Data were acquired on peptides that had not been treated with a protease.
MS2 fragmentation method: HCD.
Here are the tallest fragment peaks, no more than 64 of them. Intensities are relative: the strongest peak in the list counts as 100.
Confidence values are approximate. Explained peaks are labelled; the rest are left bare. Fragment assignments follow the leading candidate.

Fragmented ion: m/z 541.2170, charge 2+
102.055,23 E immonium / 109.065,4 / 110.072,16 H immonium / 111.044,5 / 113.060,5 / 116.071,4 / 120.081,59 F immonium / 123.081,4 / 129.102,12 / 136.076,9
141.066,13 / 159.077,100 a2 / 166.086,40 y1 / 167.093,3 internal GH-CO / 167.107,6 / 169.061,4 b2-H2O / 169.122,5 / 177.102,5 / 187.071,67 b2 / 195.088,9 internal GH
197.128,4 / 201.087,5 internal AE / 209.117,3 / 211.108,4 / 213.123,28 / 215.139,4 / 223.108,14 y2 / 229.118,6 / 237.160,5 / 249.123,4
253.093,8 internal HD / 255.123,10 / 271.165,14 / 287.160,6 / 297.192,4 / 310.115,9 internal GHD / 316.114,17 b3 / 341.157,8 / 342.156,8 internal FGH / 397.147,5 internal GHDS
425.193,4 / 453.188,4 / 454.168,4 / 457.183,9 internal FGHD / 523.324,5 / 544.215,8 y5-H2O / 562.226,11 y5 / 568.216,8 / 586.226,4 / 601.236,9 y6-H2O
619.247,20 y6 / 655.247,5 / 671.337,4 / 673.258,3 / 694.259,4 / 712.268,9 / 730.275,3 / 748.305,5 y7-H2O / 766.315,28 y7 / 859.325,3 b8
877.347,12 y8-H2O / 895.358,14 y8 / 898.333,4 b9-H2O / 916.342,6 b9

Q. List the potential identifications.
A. DAEFGHDSGF [0.99]

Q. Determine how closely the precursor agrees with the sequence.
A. The calculated m/z is 541.2147, so the error is +4.2 ppm.